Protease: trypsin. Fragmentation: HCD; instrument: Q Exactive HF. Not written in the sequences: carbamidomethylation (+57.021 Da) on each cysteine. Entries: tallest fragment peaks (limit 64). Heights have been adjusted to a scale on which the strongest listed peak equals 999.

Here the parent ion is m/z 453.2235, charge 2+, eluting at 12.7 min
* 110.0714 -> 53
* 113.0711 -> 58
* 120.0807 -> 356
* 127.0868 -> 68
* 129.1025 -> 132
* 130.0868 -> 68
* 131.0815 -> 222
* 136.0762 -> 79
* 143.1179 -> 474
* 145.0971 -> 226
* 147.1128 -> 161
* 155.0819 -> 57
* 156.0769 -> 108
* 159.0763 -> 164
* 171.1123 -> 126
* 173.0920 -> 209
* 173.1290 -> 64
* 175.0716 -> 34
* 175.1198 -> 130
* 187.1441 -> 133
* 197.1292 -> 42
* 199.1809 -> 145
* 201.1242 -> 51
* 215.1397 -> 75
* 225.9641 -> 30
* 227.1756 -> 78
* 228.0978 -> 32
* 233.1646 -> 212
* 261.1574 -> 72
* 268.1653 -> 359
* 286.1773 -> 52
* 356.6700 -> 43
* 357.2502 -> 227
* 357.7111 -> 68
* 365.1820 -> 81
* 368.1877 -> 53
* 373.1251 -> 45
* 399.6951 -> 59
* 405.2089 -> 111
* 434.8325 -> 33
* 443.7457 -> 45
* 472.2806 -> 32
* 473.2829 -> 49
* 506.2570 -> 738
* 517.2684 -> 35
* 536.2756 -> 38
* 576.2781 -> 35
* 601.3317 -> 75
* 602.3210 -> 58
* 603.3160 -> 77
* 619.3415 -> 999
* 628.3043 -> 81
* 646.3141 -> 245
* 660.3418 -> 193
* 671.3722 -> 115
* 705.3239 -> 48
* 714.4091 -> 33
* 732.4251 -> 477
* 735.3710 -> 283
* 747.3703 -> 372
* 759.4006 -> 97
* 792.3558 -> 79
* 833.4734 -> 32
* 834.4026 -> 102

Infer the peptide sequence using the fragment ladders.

The precursor is at m/z 453.2235, its charge is 2+, and its neutral mass is 904.432 Da.

In the y series, reading runs from the C-terminus and begins at water plus a proton (19.018):
y1 147.1128: +128.0950 = K
y3 357.2502: +210.1374 = a mass that would fit L/I + P
y4 472.2806: +115.0304 = D
y5 603.3160: +131.0354 = M
y6 660.3418: +57.0258 = G
y7 747.3703: +87.0285 = S
y8 834.4026: +87.0323 = S
The gap from the last y ion to the whole peptide (MH+) is 71.04, which corresponds to A

That gives ASSGMD<210.1374>K; these steps do not settle the rest.

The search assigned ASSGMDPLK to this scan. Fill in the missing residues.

- PL: calculated 210.137, observed 210.1374
The whole peptide comes to 904.432 Da, against 904.432 measured.

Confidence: secure, 99%
What each peak is: y1-H2O (129.10), y1-NH3 (130.09), a2 (131.08), y1 (147.11), b2 (159.08), b3-H2O (228.10), y3 (357.25), y7-H2O²⁺ (365.18), y4 (472.28), y5 (603.32), y6 (660.34), y7 (747.37), y8 (834.40)
Apparently also in the isolation window: ATILTTER, charge 2, m/z 452.76; its peaks: b2 (173.09), y1 (175.12), b3 (286.18), y3 (405.21), y4 (506.26), y5 (619.34), y6 (732.43), y7 (833.47)